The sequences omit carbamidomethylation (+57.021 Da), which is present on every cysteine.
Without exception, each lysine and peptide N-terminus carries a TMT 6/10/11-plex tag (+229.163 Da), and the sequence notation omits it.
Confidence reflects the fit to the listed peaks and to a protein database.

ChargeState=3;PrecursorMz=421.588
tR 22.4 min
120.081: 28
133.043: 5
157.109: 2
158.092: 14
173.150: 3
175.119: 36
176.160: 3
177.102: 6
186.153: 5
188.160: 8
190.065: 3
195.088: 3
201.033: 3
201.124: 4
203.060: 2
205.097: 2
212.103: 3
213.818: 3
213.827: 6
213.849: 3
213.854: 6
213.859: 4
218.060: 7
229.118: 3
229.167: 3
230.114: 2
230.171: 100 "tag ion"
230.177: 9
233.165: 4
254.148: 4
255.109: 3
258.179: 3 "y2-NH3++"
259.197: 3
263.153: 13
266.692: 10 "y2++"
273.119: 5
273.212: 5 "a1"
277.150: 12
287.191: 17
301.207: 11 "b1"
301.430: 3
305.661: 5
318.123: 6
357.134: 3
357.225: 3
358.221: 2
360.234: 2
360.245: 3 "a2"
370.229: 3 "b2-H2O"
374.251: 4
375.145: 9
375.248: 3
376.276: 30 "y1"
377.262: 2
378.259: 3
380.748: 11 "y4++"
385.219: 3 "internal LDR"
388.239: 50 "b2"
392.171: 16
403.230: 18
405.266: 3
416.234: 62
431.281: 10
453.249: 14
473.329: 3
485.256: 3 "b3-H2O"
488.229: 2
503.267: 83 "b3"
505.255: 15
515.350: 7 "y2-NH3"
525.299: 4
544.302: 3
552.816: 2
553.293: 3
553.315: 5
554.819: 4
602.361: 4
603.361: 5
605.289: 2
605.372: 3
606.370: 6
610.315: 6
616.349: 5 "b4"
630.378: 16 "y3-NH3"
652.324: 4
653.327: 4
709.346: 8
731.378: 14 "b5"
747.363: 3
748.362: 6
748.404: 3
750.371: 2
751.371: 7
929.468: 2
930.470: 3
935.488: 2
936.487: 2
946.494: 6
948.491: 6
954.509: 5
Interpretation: ASDLDRK [highly likely]
Modified residues: only the fixed ones; Formula: C48[13C]8H97N13[15N]2O17; Monoisotopic mass: 1261.7396 Da; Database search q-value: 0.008; Protein: Laminin subunit gamma-1 (Lamc1, P02468); Protein positions: 1549-1555; Protein's organism: Mus musculus; Precursor neutral mass: 1261.742 Da; Order not fixed by the main ion series: none
Probably co-isolated: GEHGFIGCR, 3+, precursor 421.22. Ions: y1 175.119, y3 392.171, b2 416.234, y4 505.255, b3 553.293, b4 610.315, y5 652.324, y6 709.346

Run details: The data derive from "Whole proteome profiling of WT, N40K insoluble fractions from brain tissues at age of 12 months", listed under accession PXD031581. The sample was obtained from Mus musculus. The sample: run type: fraction series; material: hippocampus; time: 12 months of age; extract: RIPA-insoluble fraction (8 M urea, 2% SDS); tmt mix: wild type and N40K transgenic; fraction: 36. Digestion of the proteins employed trypsin. Which instrument and fragmentation? Q Exactive HF and HCD.